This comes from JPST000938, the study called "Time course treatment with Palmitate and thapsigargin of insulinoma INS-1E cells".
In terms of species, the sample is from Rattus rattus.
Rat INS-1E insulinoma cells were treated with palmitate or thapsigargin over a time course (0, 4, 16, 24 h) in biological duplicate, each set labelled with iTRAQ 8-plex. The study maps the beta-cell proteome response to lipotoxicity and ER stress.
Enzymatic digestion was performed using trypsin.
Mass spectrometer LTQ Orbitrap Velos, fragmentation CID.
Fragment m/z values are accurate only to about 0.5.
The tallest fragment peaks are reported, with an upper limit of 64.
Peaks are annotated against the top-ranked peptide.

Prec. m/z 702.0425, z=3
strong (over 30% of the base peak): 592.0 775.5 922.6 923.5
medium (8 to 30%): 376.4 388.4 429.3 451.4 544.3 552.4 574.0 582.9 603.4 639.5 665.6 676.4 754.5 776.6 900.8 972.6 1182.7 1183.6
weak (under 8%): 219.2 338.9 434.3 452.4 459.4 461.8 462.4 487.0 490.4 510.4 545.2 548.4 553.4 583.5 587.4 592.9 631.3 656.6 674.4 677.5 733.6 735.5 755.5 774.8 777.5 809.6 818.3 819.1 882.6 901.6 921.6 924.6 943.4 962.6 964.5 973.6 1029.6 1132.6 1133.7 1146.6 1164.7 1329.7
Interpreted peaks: 451.4 [y1+ +K[iTRAQ8plex]] | 552.4 [y2+ +T] | 639.5 [y3+ +S] | 754.5 [y4+ +D] | 972.6 [y5+ +W[Dioxidation]] | 487.0 [y5++] | 1182.7 [y7+ +PL] | 592.0 [y7++] | 1329.7 [y8+ +F] | 665.6 [y8++] | 548.4 [b2+ +[iTRAQ8plex]-EN] | 676.4 [b3+ +Q] | 775.5 [b4+ +V] | 388.4 [b4++] | 922.6 [b5+ +F] | 510.4 [b6++ +P] | 1132.6 [b7+ +L] | 733.6 [b9++ +W[Dioxidation]D] | 1164.7 [y7-H2O+] | 582.9 [y7-H2O++] | 452.4 [y1+ 13C] | 553.4 [y2+ 13C] | 677.5 [b3+ 13C] | 755.5 [y4+ 13C] | 776.6 [b4+ 13C] | 923.5 [b5+ 13C] | 973.6 [y5+ 13C] | 1133.7 [b7+ 13C] | 1183.6 [y7+ 13C]
Candidates, best first:
#1 [iTRAQ8plex]-ENQVFPLW[Dioxidation]DSTK[iTRAQ8plex] | 90%
Modified residues: an iTRAQ 8-plex tag on the N-terminus, dioxidation on W8 and an iTRAQ 8-plex tag on K12
Elemental formula: C81[13C]14H146N22[15N]2O29
Error: -2.0 ppm
Share of listed intensity explained: 73%
Protein: DmX-like protein 1 (Dmxl1, A0A8I5ZU67)
Protein positions: 1178-1189
Measured neutral mass: 2103.106 Da
Stretches of unproven order: E1-N2